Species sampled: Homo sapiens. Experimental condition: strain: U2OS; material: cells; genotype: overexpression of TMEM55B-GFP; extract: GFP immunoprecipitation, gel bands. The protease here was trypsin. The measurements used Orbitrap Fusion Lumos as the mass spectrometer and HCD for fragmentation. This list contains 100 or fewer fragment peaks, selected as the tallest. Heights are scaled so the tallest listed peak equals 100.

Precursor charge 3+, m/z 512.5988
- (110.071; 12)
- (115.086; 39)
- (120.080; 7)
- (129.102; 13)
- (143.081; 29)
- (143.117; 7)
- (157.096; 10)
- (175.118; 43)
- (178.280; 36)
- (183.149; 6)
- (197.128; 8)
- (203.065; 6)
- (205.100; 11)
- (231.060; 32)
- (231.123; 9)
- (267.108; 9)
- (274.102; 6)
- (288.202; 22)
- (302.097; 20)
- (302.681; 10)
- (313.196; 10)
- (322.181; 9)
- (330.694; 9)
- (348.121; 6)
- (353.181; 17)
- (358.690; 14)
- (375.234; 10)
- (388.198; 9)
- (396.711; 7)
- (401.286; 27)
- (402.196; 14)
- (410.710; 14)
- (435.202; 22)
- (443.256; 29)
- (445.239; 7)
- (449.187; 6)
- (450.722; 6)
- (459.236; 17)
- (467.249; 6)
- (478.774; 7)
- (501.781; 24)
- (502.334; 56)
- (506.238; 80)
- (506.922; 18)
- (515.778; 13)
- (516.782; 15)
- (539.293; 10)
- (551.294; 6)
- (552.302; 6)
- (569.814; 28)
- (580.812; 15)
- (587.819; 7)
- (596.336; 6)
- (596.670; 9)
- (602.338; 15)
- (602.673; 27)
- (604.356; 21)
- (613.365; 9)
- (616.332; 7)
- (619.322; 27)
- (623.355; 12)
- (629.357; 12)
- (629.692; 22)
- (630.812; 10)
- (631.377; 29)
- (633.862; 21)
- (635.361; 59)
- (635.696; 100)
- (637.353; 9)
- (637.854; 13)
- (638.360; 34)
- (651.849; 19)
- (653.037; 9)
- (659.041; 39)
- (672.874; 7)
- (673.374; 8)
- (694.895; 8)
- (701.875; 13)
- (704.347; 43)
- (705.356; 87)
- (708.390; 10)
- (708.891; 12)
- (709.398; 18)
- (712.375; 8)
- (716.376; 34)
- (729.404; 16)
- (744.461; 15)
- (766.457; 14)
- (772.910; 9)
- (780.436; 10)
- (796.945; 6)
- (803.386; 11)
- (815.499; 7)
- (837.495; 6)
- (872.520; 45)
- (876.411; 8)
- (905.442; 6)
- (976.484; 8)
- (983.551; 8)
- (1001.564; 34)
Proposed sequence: KFRLDC(cam)PLAMER, very strong
PTMs: carbamidomethylation on C6
Chemical formula: C66H110N20O18S2
Calculated monoisotopic mass: 1534.7748 Da
Error: -0.2 ppm
Source protein: Vacuolar protein sorting-associated protein 28 homolog (VPS28, Q9UK41)
Protein positions: 98-109
Protein's organism: Homo sapiens
Marked peaks:
mz,ion
506.238,y4
704.347,y11^2
175.118,y1
716.376,y6
619.322,y5
435.202,y3
506.922,precursor-NH3^3
459.236,b7^2
410.710,b6^2
358.690,y6^2
402.196,b6-NH3^2
515.778,b8^2
803.386,b6-NH3
630.812,y10^2
330.694,b5^2
322.181,b5-NH3^2
876.411,y7
120.080,Imm-F
450.722,b7-NH3^2
551.294,b9^2